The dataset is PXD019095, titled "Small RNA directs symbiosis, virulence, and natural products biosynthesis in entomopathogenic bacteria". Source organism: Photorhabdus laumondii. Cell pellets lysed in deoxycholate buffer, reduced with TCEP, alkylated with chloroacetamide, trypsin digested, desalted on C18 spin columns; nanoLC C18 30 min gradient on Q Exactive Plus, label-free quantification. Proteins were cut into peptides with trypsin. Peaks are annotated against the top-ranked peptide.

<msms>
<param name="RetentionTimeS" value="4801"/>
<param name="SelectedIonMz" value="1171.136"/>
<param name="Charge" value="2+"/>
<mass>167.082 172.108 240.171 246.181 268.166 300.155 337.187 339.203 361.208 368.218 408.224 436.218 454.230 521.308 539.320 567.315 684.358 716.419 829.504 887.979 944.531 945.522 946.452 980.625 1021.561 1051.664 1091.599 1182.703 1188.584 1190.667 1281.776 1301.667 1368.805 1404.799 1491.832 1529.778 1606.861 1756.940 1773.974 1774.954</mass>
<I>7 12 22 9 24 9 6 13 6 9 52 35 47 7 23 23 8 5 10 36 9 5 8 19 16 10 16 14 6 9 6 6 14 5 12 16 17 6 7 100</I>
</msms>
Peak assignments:
246.181,y2
268.166,int. LPG
300.155,b3
339.203,int. GIPA
361.208,y3
436.218,b5-H2O
454.230,b5
539.320,a6
567.315,b6
716.419,y6
829.504,y7
887.979,y16^2
944.531,y8
945.522,y8 iso1
1021.561,y19^2
1091.599,y9
1190.667,y10
1404.799,y12
1491.832,y13
1606.861,y14
1756.940,y16-H2O
1774.954,y16
Possible sequences:
1. ADLPGIPAN(+0.98)STLVFDIELLDVK (confident)
Modified residues: deamidation on N9; Molecular formula: C107H173N23O35; Calculated mass: 2340.2464 Da; Explained intensity: 66%; Bonds covered: 13 of 21; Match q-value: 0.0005